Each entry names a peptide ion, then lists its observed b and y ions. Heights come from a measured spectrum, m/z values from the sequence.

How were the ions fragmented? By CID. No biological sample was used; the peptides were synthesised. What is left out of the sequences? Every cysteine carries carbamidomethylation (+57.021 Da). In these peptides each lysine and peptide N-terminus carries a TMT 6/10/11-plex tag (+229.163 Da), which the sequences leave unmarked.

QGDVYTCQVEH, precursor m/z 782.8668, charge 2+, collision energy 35
<peaks>
285.119; 12 y2,
358.229; 7 b1,
384.188; 9 y3,
415.250; 2 b2,
512.246; 3 y4,
518.232; 9 y8 2+,
530.277; 74 b3,
629.346; 45 b4,
672.277; 10 y5,
773.325; 22 y6,
792.409; 42 b5,
893.457; 38 b6,
936.388; 9 y7,
1035.456; 38 y8,
1053.487; 19 b7,
1181.546; 40 b8,
1207.505; 7 y10,
1280.614; 65 b9,
1409.657; 100 b10
</peaks>

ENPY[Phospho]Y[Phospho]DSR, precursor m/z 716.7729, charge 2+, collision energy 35
<peaks>
262.151; 62 y2,
359.213; 27 b1,
377.178; 7 y3,
432.122; 2 y5 2+,
473.256; 65 b2,
480.649; 1 y6 2+,
537.670; 4 y7 2+,
570.308; 10 b3,
620.208; 7 y4,
813.338; 5 b4,
863.237; 4 y5,
960.290; 48 y6,
1056.368; 10 b5,
1074.333; 26 y7,
1171.395; 100 b6,
1258.427; 12 b7
</peaks>

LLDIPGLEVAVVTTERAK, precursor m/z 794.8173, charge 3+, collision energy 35
<peaks>
302.211; 6 y3 2+,
343.254; 18 b1,
376.276; 10 y1,
447.313; 6 y2,
456.338; 8 b2,
467.780; 3 y6 2+,
517.314; 2 y7 2+,
566.848; 4 y8 2+,
571.365; 83 b3,
602.367; 7 y9 2+,
603.414; 7 y3,
651.901; 14 y10 2+,
684.449; 48 b4,
716.422; 8 y11 2+,
732.457; 6 y4,
781.502; 6 b5,
801.475; 9 y13 2+,
833.504; 7 y5,
838.524; 10 b6,
850.001; 100 y14 2+,
906.543; 97 y15 2+,
934.552; 17 y6,
951.608; 4 b7,
964.057; 21 y16 2+,
968.569; 10 b16 2+,
1004.088; 6 b17 2+,
1020.599; 24 y17 2+,
1033.620; 17 y7,
1080.650; 14 b8,
1132.689; 10 y8,
1179.719; 2 b9,
1203.726; 11 y9,
1250.756; 2 b10,
1302.794; 4 y10,
1349.824; 1 b11,
1431.837; 7 y11,
1448.893; 1 b12,
1544.921; 1 y12,
1698.995; 3 y14
</peaks>